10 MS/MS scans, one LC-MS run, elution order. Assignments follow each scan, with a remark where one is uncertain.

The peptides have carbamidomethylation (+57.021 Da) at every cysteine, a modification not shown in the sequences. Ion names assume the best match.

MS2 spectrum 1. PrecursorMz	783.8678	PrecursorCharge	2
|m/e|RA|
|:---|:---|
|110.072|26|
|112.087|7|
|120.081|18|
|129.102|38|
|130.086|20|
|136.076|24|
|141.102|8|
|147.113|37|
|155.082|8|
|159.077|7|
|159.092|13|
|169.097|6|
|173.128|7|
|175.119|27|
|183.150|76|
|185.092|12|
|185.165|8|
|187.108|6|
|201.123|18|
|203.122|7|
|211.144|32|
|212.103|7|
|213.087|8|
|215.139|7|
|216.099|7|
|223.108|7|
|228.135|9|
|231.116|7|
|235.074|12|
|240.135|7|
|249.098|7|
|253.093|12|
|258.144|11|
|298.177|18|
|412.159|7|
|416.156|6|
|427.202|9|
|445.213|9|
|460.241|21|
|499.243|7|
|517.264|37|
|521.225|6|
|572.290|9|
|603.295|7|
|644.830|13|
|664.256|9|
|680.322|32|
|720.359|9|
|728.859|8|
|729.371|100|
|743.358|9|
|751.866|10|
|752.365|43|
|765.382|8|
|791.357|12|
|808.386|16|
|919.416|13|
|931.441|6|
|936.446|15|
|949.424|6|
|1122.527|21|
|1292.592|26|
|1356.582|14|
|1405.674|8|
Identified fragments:
147.113  y1 +K
460.241  y4 +PSE
517.264  y5 +G
680.322  y6 +Y
808.386  y7 +Q
936.446  y8 +Q
1122.527  y9 +W
1356.582  y11 +SM[+15.9949]
211.144  b2 +PL
298.177  b3 +S
445.213  b4 +M[+15.9949]
129.102  y1-H2O
130.086  y1-NH3
258.144  y2-H2O
791.357  y7-NH3
919.416  y8-NH3
1292.592  y11-CH4SO
1405.674  y12-CH4SO
427.202  b4-H2O
183.150  a2
751.866  precursor-CH4SO^2
155.082  int GP
173.128  int LS-CO
185.092  int PS
201.123  int LS
235.074  int SM[+15.9949]
136.076  immonium Y
159.092  immonium W
Rank 1: PLSM[+15.9949]WQQYGPSEK
Confidence in the match: near certain
Backbone bonds with an ion: 9 of 12; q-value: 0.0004; Residues the ladder does not order: P1-L2, P10-E12

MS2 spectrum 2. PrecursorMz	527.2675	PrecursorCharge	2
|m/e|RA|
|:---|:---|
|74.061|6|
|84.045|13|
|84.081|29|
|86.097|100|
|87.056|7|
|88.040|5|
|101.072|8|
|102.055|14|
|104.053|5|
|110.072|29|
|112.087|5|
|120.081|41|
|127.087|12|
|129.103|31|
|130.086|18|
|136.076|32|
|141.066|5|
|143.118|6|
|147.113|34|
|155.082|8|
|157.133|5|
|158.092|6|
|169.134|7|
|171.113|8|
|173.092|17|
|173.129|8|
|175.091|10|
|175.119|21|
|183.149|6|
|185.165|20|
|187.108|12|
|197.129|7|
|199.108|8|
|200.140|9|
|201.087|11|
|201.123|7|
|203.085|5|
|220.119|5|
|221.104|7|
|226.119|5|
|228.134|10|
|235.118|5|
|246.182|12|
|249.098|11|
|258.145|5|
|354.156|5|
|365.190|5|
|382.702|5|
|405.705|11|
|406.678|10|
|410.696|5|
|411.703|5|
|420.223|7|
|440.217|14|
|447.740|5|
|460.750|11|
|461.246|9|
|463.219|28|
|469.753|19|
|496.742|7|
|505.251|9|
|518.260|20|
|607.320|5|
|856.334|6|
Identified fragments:
175.119  y1 +R
607.320  y5
203.085  b2 +AM
158.092  y1-NH3
175.091  a2
518.260  precursor-NH3^2
74.061  immonium T
86.097  immonium L/I
88.040  immonium D
104.053  immonium M
112.087  immonium R-NH3
120.081  immonium F
Rank 1: AMTAAFLGDR with an M+1 precursor
Confidence in the match: long shot

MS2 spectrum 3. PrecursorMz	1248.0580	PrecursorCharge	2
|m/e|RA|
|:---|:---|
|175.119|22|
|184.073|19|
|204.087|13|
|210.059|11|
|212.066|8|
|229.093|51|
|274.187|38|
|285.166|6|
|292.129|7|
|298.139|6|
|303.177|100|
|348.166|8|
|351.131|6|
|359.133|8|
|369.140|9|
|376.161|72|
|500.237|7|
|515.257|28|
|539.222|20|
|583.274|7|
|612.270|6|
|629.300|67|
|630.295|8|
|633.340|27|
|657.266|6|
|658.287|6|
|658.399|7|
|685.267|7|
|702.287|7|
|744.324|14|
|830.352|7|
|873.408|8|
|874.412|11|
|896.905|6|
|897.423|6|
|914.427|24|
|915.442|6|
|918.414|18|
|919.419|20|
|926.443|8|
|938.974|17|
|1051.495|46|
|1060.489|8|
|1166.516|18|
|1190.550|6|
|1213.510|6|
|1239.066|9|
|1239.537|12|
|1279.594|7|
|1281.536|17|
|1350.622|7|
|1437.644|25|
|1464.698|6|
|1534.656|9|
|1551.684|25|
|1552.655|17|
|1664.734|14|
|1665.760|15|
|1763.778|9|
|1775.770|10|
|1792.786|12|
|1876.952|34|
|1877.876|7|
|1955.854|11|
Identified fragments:
175.119  y1 +R
303.177  y2 +Q
515.257  y4 +PD
629.300  y5 +N
744.324  y6 +D
914.427  y8 +GI
1051.495  y9 +H
1166.516  y10 +D
1281.536  y11 +D
1437.644  y13 +GV
1551.684  y14 +N
1664.734  y15 +L
1792.786  y16 +Q
896.905  y16^2
1955.854  y17 +Y
1190.550  y20^2 +NFY
229.093  b2 +NN
376.161  b3 +F
539.222  b4 +Y
702.287  b5 +Y
830.352  b6 +Q
285.166  y2-H2O
612.270  y5-NH3
897.423  y8-NH3
1534.656  y14-NH3
1775.770  y16-NH3
212.066  b2-NH3
359.133  b3-NH3
685.267  b5-NH3
348.166  a3
292.129  int YQ
Rank 1: NNFYYQLNGVDDHGIDNPDQR with an M+1 precursor
Confidence in the match: near certain
Backbone bonds with an ion: 17 of 20; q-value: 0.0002; Residues the ladder does not order: G9-V10, G14-I15, P18-D19

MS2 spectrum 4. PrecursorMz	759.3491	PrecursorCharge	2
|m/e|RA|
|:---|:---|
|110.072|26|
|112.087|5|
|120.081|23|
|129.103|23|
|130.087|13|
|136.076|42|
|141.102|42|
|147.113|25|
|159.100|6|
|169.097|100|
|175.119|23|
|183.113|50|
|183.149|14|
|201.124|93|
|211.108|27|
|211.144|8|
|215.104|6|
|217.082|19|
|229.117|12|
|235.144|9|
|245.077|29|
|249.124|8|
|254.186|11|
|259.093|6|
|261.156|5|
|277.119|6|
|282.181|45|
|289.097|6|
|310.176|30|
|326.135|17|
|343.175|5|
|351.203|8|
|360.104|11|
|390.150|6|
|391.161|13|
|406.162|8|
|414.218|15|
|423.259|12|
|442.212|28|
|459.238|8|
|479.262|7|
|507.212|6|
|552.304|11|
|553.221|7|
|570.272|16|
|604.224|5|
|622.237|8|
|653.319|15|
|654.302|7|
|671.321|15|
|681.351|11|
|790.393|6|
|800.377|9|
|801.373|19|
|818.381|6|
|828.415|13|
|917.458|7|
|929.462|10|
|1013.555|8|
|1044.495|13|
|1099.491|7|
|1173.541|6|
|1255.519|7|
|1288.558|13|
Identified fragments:
147.113  y1 +K
310.176  y2 +Y
423.259  y3 +I
552.304  y4 +E
681.351  y5 +E
828.415  y6 +F
929.462  y7 +T
1044.495  y8 +D
1173.541  y9 +E
1288.558  y10 +D
229.117  b2 +EV
129.103  y1-H2O
130.087  y1-NH3
211.108  b2-H2O
326.135  b3-H2O
201.124  a2
360.104  int DED
406.162  int FEE
507.212  int TFEE
120.081  immonium F
136.076  immonium Y
Rank 1: EVDEDTFEEIYK with an M+1 precursor
Confidence in the match: very likely
Backbone bonds with an ion: 10 of 11; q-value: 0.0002; Residues the ladder does not order: E1-V2

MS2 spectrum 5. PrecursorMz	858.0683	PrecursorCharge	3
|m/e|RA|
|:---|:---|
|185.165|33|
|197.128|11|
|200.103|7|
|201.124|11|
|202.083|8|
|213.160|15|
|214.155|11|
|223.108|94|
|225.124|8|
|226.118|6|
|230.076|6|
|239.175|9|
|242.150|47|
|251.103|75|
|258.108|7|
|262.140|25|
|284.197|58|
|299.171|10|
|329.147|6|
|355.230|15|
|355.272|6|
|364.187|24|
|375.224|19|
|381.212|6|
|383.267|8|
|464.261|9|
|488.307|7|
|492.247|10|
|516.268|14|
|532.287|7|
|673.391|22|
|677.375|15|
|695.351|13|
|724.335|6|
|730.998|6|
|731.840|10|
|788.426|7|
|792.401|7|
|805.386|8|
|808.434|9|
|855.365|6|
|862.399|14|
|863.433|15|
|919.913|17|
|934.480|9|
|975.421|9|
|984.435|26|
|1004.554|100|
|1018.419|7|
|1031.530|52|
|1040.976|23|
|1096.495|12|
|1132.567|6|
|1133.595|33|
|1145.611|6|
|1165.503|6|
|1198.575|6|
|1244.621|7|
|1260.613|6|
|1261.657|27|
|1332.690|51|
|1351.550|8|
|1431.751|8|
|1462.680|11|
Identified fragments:
262.140  y2 +DK
375.224  y3 +L
488.307  y4 +I
673.391  y6 +GQ
788.426  y7 +N[+0.9840]
1145.611  y10 +NSR
1260.613  y11 +D
1462.680  y13 +SD
731.840  y13^2
805.386  y14^2 +F
862.399  y15^2 +N
919.913  y16^2 +D
984.435  y17^2 +E
1040.976  y18^2 +I
251.103  b2 +SY
364.187  b3 +L
492.247  b4 +Q
975.421  y17-H2O^2
1096.495  y19-NH3^2
223.108  a2
202.083  int NS
214.155  int LQ-CO
230.076  int DN
242.150  int LQ
299.171  int GQI
Rank 1: SYLQIEDNFSDDNSRN[+0.9840]GQILDK
Confidence in the match: very likely
Backbone bonds with an ion: 15 of 21; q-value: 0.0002; Residues the ladder does not order: S1-Y2, S10-D11, N13-R15, G17-Q18, D21-K22

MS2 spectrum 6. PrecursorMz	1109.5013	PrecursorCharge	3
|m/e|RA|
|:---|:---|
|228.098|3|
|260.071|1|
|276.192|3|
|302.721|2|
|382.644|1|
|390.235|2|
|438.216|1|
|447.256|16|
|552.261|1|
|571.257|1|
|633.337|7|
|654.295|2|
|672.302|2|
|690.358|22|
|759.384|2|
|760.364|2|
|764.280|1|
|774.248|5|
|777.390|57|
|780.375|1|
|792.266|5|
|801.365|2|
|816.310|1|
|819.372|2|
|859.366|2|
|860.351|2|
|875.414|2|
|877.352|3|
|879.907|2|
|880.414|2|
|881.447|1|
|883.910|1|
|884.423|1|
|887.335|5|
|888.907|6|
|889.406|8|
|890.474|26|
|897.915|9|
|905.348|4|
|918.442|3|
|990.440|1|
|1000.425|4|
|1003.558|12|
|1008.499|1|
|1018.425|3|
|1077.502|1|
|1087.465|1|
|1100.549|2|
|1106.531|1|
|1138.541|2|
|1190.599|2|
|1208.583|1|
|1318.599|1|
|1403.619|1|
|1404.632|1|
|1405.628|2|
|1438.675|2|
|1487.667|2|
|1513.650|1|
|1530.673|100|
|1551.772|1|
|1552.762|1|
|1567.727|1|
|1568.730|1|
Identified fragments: nothing assigned
Rank 1: no confident match

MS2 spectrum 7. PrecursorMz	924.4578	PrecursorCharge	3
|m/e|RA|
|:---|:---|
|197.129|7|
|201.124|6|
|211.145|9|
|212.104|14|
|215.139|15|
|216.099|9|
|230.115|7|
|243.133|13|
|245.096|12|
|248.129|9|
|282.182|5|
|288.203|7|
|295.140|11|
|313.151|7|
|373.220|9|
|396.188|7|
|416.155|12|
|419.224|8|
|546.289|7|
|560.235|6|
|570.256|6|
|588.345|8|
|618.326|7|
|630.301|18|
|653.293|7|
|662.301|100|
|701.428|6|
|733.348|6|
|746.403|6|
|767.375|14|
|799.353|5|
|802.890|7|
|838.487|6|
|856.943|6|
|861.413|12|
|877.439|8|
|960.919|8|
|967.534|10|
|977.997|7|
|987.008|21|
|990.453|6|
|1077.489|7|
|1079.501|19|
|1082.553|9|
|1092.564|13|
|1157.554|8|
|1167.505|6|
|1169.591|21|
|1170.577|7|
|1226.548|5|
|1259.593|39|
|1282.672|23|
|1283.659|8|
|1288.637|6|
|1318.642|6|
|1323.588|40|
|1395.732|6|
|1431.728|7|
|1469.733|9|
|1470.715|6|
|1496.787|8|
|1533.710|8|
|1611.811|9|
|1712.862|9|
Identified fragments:
588.345  y5
701.428  y6 +L
838.487  y7 +H
967.534  y8 +E
1082.553  y9 +D
1169.591  y10 +S
1282.672  y11 +L
1395.732  y12 +I
1496.787  y13 +T
1611.811  y14 +D
1712.862  y15 +T
856.943  y15^2
987.008  y17^2 +PY
1092.564  y19^2 +PN
313.151  b3 +PSQ
799.353  b8
977.997  y17-H2O^2
1170.577  y21-H2O^2
295.140  b3-H2O
396.188  b4-H2O
570.256  b6-H2O
Rank 1: PSQTSSPNPYTDTILSDEHLTQLAR
Confidence in the match: near certain
Backbone bonds with an ion: 14 of 24; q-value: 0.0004; Residues the ladder does not order: P1-Q3, T4-S6, P7-N8, P9-Y10, T21-R25

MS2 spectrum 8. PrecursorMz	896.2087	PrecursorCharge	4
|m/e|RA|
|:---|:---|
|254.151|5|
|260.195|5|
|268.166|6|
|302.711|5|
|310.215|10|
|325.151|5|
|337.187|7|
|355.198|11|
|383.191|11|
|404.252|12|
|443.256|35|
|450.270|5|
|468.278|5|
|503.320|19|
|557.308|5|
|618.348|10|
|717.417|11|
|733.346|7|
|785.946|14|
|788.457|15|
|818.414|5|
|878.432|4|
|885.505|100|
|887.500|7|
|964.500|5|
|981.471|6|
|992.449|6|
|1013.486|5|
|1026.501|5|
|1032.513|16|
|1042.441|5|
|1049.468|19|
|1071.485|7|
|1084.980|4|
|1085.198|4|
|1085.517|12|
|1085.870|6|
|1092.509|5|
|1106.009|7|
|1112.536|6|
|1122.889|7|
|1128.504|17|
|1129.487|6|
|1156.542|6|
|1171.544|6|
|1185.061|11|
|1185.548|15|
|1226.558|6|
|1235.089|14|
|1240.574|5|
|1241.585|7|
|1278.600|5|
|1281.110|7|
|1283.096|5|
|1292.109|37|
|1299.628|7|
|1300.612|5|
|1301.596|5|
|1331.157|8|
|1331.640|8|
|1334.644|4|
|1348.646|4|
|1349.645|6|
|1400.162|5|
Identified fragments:
260.195  y2 +LK
404.252  y4 +GS
503.320  y5 +V
618.348  y6 +D
717.417  y7 +V
788.457  y8 +A
885.505  y9 +P
443.256  y9^2
964.500  y19^2
1331.157  y26^2
1032.513  y30^3
1085.198  y32^3 +SA
1122.889  y33^3 +I
1013.486  b19^2
1235.089  b24^2
1292.109  b25^2 +N
1348.646  b26^2 +I
310.215  b3-H2O
468.278  b5-H2O
1226.558  b24-NH3^2
1283.096  b25-H2O^2
268.166  int PAV
383.191  int PAVD
Rank 1: LTISAPSLHTTTEGDETRDIGSGENIPAVDVGSLK with an M+1 precursor
Confidence in the match: very likely
Backbone bonds with an ion: 15 of 34; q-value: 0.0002; Residues the ladder does not order: L1-T2, S4-A5, P6-H9, T10-E16, T17-D19, I20-E24, G32-S33, L34-K35

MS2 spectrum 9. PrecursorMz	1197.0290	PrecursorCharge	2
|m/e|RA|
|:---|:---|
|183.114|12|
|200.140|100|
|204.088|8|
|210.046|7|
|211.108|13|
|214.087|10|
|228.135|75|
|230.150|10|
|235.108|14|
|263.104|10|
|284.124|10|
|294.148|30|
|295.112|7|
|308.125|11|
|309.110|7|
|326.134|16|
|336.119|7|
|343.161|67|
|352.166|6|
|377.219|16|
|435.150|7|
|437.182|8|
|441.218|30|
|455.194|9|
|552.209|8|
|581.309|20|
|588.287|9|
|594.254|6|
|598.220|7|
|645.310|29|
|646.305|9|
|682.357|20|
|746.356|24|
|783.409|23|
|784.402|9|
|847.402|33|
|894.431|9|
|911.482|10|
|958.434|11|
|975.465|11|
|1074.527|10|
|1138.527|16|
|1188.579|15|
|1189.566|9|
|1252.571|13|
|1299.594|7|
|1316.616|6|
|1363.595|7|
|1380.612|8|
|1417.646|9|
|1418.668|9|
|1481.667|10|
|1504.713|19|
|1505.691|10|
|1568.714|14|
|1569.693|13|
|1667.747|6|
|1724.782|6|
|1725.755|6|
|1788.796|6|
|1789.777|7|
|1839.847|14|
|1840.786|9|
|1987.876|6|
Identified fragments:
294.148  y2 +M[+15.9949]K
441.218  y3 +F
588.287  y4 +F
645.310  y5 +G
746.356  y6 +T
847.402  y7 +T
975.465  y8 +Q
1138.527  y9 +Y
1252.571  y10 +N
1481.667  y12 +TQ
1568.714  y13 +S
1788.796  y15 +GY
228.135  b2 +NI
343.161  b3 +D
230.150  y2-CH4SO
377.219  y3-CH4SO
581.309  y5-CH4SO
682.357  y6-CH4SO
783.409  y7-CH4SO
958.434  y8-NH3
1074.527  y9-CH4SO
1188.579  y10-CH4SO
1363.595  y11-NH3
1504.713  y13-CH4SO
211.108  b2-NH3
326.134  b3-NH3
200.140  a2
235.108  int DF-CO
263.104  int DF
295.112  int FM[+15.9949]
308.125  int GYS
336.119  int N[+0.9840]GY
352.166  int GFF
435.150  int DFN[+0.9840]G
Rank 1: NIDFN[+0.9840]GYSTQNYQTTGFFM[+15.9949]K
Confidence in the match: very likely
Backbone bonds with an ion: 14 of 19; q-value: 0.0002; Residues the ladder does not order: N1-I2, F4-N5, G6-Y7, T9-Q10, M19-K20

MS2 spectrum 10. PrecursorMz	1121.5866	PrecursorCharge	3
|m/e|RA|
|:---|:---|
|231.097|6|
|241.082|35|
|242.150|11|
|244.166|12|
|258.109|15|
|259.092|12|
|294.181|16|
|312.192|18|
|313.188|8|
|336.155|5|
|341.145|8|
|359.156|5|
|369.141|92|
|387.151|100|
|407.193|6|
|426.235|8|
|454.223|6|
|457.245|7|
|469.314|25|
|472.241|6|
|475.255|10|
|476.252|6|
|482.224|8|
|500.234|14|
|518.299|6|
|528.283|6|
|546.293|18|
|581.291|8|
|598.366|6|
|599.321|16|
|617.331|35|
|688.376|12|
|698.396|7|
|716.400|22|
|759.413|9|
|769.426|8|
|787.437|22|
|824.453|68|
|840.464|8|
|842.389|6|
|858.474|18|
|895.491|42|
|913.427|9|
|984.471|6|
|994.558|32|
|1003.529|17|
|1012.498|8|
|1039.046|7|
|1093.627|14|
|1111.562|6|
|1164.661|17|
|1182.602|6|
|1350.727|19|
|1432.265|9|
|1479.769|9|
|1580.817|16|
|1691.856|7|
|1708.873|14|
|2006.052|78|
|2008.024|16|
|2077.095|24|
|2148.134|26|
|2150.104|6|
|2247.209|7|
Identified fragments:
244.166  y2 +PK
469.314  y4 +PK
824.453  y7 +PEE
895.491  y8 +A
994.558  y9 +V
1093.627  y10 +V
1164.661  y11 +A
1350.727  y13 +GE
1479.769  y14 +E
1580.817  y15 +T
1708.873  y16 +Q
2006.052  y19 +PTV
1003.529  y19^2
2077.095  y20 +A
1039.046  y20^2
2148.134  y21 +A
2247.209  y22 +V
1432.265  y28^2
259.092  b2 +EE
387.151  b3 +Q
500.234  b4 +I
1691.856  y16-NH3
241.082  b2-H2O
369.141  b3-H2O
482.224  b4-H2O
231.097  a2
359.156  a3
472.241  a4
242.150  int QI
258.109  int EQ
294.181  int PLT-H2O
312.192  int PLT
313.188  int AAVA
336.155  int TYA
407.193  int TYAA
426.235  int PTVQ
475.255  int PLTY
546.293  int PLTYA
581.291  int PEEPK
617.331  int PLTYAA
Rank 1: EEQIPLTYAAVAAPTVQTEGEAVVAPEEPKPK
Confidence in the match: near certain
Backbone bonds with an ion: 18 of 31; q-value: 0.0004; Residues the ladder does not order: P5-A10, P14-V16, G20-E21, P26-E28, P29-K30, P31-K32

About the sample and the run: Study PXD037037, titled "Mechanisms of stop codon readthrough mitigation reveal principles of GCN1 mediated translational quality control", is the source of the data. The study covers Caenorhabditis elegans and Homo sapiens. The protein sample was treated with trypsin for digestion. Fragmentation was carried out by HCD, with Q Exactive HF as the instrument.